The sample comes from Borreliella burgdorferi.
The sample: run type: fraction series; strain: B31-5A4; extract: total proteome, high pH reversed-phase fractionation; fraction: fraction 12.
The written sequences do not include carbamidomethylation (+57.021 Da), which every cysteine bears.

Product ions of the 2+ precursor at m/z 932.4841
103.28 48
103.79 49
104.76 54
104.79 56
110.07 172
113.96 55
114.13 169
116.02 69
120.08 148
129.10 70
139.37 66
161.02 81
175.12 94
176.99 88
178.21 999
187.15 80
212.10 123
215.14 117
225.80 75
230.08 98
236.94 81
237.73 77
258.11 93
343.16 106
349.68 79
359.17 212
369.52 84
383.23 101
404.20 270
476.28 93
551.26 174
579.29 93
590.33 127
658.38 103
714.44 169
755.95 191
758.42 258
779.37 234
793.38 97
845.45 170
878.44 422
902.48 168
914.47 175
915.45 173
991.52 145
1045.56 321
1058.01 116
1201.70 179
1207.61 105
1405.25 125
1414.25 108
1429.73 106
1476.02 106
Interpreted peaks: no assignments
Best hit: no peptide assigned